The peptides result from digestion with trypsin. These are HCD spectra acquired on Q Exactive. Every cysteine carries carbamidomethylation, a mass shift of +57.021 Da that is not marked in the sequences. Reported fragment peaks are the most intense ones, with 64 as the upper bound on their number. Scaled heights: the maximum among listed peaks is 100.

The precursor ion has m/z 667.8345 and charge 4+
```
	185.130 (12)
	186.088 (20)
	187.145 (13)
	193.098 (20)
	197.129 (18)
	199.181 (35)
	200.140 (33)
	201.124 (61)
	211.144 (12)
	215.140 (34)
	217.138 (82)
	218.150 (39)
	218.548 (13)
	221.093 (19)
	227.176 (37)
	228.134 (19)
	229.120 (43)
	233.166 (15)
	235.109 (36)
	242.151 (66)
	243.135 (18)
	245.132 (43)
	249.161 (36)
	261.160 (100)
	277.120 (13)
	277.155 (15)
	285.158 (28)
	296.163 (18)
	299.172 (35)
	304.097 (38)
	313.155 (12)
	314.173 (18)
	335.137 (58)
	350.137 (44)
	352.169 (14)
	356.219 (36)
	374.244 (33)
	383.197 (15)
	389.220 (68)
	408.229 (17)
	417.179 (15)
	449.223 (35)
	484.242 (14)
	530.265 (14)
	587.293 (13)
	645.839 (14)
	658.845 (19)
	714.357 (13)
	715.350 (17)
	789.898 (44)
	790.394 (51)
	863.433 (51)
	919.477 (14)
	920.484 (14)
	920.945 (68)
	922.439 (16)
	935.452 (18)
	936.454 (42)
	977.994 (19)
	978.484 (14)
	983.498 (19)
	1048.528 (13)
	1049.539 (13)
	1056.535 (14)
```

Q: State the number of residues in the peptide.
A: Its length is 23 residues.

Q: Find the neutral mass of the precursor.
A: Subtract 1.00728 from the m/z and multiply the result by 4: 2667.309 Da.

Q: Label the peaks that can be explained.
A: 217.138 = a(2), 920.945 = y(15) 2+, 201.124 = y(2)-NH3, 790.394 = y(13) 2+ 13C, 863.433 = y(14) 2+, 789.898 = y(13) 2+, 245.132 = b(2), 218.150 = y(2), 304.097 = int. MGD, 299.172 = int. LGQ, 200.140 = y(2)-H2O, 658.845 = y(11) 2+, 715.350 = b(7), 417.179 = b(4), 919.477 = y(8), 920.484 = y(8) 13C, 530.265 = b(5), 587.293 = b(6)

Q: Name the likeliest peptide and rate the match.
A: LMGDLGQIDFFDFHLKDEESIAK
How sure: very high, 99%

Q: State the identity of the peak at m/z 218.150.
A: You are looking at y(2) at m/z 218.150, which corresponds to the last 2 residues (AK), charge 1+.

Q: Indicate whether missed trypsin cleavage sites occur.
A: Missed cleavages: 1; C-terminal to K16.

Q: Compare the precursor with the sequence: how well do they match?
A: That is an error of +7.4 ppm, since the calculated m/z is 667.8295.